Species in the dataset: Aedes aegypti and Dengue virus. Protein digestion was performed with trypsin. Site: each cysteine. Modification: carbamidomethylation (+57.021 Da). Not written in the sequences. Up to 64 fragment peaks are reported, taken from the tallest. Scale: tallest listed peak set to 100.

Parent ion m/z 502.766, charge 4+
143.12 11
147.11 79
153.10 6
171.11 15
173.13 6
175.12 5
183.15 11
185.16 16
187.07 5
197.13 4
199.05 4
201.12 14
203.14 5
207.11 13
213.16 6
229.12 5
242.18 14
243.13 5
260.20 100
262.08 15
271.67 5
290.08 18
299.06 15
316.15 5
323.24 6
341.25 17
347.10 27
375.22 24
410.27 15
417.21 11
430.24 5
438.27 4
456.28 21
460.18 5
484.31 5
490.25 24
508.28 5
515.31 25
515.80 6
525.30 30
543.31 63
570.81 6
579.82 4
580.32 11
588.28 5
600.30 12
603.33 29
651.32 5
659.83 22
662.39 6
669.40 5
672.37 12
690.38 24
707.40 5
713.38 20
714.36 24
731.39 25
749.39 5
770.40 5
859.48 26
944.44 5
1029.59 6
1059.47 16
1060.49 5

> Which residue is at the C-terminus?
That is lysine (K).

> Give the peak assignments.
y1 +K 147.11, y2 +L 260.20, y3 +D 375.22, y4 +D 490.25, y5 +L 603.33, y6 +Q 731.39, y7 +K 859.48, y9 +GL 1029.59, y10++ +E 579.82, y11++ +C 659.83, b3 +KVL 341.25, b4 +D 456.28, b5 +S 543.31, b6 +F 690.38, y2-H2O 242.18, y6-H2O 713.38, y6-NH3 714.36, y10-H2O++ 570.81, y11-NH3++ 651.32, b3-H2O 323.24, b4-H2O 438.27, b5-H2O 525.30, b6-H2O 672.37, a6 662.39, GL-CO internal 143.12, GL internal 171.11, VL-CO internal 185.16, EG internal 187.07, LD-CO internal 201.12, VL internal 213.16, LD internal 229.12, CE-CO internal 262.08, CE internal 290.08, LDS internal 316.15, CEG internal 347.10

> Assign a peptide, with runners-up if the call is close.
1) KVLDSFCEGLKQLDDLK (99%)

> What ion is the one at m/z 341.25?
Assignment for m/z 341.25: b3, i.e. the first 3 residues (KVL), charge 1+.

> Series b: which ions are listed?
b3, b4, b5 and b6.